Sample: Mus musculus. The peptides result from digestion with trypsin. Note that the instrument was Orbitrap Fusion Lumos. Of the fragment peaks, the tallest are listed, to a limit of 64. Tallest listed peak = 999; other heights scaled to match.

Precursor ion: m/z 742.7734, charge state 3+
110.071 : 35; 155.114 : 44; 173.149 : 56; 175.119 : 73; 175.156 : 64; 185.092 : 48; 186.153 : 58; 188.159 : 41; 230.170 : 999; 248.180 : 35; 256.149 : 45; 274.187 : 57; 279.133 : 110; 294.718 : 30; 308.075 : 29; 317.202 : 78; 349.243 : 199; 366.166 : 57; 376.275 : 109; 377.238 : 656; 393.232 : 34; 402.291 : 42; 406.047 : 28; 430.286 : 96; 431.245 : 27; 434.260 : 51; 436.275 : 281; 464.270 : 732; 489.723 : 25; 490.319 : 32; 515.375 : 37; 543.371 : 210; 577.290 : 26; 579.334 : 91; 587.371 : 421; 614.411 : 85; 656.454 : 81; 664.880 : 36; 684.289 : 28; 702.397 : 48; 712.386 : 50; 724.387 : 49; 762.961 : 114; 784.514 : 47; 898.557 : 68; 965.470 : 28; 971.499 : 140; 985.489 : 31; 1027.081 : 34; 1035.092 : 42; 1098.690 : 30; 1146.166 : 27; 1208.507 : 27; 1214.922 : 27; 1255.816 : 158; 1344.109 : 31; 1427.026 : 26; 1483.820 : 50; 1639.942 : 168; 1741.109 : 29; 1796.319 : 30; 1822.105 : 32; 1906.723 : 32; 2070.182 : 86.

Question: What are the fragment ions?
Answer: 376.275 (y1); 490.319 (y2); 587.371 (y3); 702.397 (y4); 971.499 (y7); 664.880 (y8^2); 317.202 (b1); 430.286 (b2); 543.371 (b3); 656.454 (b4); 784.514 (b5); 898.557 (b6); 1255.816 (b7); 762.961 (b10^2); 1639.942 (b11); 402.291 (a2); 515.375 (a3); 230.170 (tag ion)

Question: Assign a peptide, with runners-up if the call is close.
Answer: (tmt)-SLLIQNK(tmt)PGDDPNK(tmt), very strong

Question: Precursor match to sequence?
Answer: The error is -0.2 ppm, given a calculated m/z of 742.7735.

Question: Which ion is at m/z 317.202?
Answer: Assignment for m/z 317.202: b1, i.e. the first residue (S), charge 1+.

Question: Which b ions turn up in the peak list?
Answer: b1, b2, b3, b4, b5, b6, b7, b10 and b11.